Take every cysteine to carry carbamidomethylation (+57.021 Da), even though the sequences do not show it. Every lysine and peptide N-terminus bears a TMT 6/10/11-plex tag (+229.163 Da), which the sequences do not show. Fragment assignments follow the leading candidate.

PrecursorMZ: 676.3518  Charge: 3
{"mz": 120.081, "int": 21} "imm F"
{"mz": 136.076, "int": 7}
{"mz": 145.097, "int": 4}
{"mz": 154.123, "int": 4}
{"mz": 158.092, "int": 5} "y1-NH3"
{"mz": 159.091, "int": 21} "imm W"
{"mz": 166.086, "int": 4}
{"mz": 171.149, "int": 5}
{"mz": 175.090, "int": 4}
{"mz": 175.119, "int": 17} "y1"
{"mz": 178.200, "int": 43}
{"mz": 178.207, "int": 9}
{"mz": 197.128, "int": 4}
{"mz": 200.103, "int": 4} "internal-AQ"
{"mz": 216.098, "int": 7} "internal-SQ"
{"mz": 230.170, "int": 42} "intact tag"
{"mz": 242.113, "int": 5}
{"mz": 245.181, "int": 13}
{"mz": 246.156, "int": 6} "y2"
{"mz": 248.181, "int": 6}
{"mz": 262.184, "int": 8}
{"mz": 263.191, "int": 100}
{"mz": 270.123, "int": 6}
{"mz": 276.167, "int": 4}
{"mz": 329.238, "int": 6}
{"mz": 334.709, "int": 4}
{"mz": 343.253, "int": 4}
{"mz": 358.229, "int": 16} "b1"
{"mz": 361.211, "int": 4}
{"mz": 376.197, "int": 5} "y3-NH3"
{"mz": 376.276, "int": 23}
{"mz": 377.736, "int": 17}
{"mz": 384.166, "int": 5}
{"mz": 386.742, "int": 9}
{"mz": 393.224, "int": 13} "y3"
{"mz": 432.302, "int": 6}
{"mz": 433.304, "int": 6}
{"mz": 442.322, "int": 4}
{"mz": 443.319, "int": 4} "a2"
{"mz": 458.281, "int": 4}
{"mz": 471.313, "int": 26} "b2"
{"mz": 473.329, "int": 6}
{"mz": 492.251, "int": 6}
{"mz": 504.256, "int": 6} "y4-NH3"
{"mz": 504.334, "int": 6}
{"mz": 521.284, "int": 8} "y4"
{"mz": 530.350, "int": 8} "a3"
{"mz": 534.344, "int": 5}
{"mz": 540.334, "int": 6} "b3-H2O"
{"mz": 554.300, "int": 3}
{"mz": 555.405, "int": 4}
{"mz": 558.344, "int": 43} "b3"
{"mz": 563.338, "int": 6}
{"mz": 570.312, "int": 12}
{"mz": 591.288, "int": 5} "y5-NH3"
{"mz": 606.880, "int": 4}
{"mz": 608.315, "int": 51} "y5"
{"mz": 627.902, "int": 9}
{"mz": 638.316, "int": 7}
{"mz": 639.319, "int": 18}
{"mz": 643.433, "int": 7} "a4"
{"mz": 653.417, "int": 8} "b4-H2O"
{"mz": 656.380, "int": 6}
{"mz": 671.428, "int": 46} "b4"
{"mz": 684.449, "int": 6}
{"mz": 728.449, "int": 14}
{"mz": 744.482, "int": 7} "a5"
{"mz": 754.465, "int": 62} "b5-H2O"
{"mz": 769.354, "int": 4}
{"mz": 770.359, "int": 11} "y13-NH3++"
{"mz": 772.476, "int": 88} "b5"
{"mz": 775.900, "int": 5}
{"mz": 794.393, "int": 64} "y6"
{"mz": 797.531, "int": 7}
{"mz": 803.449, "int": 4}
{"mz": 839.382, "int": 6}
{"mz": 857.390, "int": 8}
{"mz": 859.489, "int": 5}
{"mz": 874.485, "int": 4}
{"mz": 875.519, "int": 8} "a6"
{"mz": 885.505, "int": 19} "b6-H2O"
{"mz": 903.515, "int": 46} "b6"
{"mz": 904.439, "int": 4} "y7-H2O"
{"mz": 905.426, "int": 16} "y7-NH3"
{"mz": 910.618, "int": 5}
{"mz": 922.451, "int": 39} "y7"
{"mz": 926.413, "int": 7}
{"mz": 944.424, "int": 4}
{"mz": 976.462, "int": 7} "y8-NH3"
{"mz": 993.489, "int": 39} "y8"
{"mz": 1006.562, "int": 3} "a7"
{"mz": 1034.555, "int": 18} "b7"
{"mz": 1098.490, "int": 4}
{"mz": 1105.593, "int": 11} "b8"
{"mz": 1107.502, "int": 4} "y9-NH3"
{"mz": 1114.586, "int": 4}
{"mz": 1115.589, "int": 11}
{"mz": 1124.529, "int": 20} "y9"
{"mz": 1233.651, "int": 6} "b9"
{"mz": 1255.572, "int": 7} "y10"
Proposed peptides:
  QLSLTMMAQWSQFAR - 0.99
Elemental formula: C87[13C]4H144N23[15N]O24S2; Precursor mass error: +0.2 ppm; Intensity explained: 63%; Backbone bonds with an ion: 14 of 14; Order not shown by the fragments: none

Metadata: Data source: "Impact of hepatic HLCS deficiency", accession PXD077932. Species: Mus musculus. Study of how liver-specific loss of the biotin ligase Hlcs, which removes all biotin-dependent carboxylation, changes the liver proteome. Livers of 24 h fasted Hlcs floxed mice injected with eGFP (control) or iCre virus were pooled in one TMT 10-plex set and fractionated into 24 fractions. The sample: run type: fraction series; material: liver; genotype: Hlcs floxed; time: 24 h fasted; tmt mix: eGFP-injected control and iCre-injected Hlcs liver knockout; fraction: 24. Protease for the digest: trypsin. Instrument: Orbitrap Fusion Lumos (fragmentation by HCD).